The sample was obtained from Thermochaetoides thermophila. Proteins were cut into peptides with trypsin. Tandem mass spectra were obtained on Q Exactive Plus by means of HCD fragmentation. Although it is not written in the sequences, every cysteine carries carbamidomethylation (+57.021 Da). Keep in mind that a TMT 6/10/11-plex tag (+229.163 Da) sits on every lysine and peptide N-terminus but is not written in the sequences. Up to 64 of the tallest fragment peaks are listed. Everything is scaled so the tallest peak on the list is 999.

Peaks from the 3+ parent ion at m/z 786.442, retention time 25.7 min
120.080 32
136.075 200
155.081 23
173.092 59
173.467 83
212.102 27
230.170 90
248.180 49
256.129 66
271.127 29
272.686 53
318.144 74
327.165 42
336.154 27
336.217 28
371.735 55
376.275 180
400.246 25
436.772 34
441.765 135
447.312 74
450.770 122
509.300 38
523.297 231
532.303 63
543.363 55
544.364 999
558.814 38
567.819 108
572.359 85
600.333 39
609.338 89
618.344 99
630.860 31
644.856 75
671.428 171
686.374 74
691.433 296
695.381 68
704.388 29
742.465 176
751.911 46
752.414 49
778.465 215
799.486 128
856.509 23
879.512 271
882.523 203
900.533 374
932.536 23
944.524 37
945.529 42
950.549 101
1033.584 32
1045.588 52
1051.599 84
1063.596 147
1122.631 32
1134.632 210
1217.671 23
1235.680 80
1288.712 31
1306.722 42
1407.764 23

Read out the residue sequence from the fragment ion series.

The precursor ion at m/z 786.442 carries charge 3+, so its neutral mass is 2356.304 Da.

Beginning at water plus a proton (19.018), read the y ions from the C-terminus:
y1 376.275: +357.257 = K(+229.16)
y2 447.312: +71.037 = A
y3 544.364: +97.052 = P
y4 691.433: +147.069 = F
y5 778.465: +87.032 = S
y6 879.512: +101.047 = T
y7 950.549: +71.037 = A
y8 1051.599: +101.050 = T
y9 1122.631: +71.032 = A
Subtracting the last y ion from MH+: 1234.68 = a gap that this step does not resolve

b-ion ladder, read starting at the N-terminus, from a single proton (1.007):
b 572.359: +571.352 = a gap consistent with R + W, after taking off the terminal +229.16
b 671.428: +99.069 = V
b 742.465: +71.037 = A
b 799.486: +57.021 = G
b 900.533: +101.047 = T
b 1063.596: +163.063 = Y
b 1134.632: +71.036 = A
b 1235.680: +101.048 = T
b 1306.722: +71.042 = A
b 1407.764: +101.042 = T

Partial sequence: {571.352}VAGTYATATATSFPAK.

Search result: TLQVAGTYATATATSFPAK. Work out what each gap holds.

(+229.16)-TLQ weighs 571.353, for the gap of 571.352.
Calculated mass 2356.304 Da; observed 2356.304 Da.

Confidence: confident
Fragment annotation: 120.080 immonium F, 136.075 immonium Y, 155.081 internal-AT-H2O, 173.092 internal-AT, 230.170 whole tag, 272.686 y3++, 318.144 internal-TYA-H2O, 336.154 internal-TYA, 376.275 y1+, 447.312 y2+, 544.364 y3+, 572.359 b3+, 671.428 b4+, 691.433 y4+, 742.465 b5+, 778.465 y5+, 799.486 b6+, 879.512 y6+, 882.523 b7-H2O+, 900.533 b7+, 932.536 y7-H2O+, 950.549 y7+, 1033.584 y8-H2O+, 1045.588 b8-H2O+, 1051.599 y8+, 1063.596 b8+, 1122.631 y9+, 1134.632 b9+, 1217.671 b10-H2O+, 1235.680 b10+, 1288.712 b11-H2O+, 1306.722 b11+, 1407.764 b12+